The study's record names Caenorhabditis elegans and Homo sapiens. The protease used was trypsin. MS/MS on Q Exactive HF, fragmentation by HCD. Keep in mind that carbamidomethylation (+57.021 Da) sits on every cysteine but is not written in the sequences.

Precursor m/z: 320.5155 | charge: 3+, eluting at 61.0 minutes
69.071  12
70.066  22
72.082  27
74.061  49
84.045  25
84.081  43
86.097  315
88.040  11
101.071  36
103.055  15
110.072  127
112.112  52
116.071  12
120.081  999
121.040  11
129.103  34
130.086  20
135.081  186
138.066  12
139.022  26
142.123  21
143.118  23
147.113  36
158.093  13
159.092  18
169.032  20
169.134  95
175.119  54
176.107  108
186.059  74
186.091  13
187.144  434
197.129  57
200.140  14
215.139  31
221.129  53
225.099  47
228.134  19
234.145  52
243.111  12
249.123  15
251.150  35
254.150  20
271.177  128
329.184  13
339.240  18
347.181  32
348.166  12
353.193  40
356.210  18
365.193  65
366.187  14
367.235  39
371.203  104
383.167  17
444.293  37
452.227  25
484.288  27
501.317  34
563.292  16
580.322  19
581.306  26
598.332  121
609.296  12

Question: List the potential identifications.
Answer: FTINLHSK
Confidence in the match: very strong

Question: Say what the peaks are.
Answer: 74.061 -> y1 2+, 84.081 -> immonium K-NH3, 86.097 -> immonium L/I, 110.072 -> immonium H, 120.081 -> immonium F, 129.103 -> y1-H2O, 130.086 -> y1-NH3, 147.113 -> y1, 187.144 -> internal TI-CO, 197.129 -> internal TI-H2O, 200.140 -> internal IN-CO, 215.139 -> internal TI, 221.129 -> a2, 225.099 -> internal HS, 228.134 -> internal IN, 234.145 -> y2, 249.123 -> b2, 251.150 -> internal LH, 329.184 -> internal TIN, 353.193 -> y3-H2O, 356.210 -> y6 2+, 365.193 -> internal NLH, 371.203 -> y3, 452.227 -> internal NLHS, 484.288 -> y4, 580.322 -> y5-H2O, 581.306 -> y5-NH3, 598.332 -> y5

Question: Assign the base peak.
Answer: Ion immonium F is the peak at m/z 120.081: the immonium ion of phenylalanine.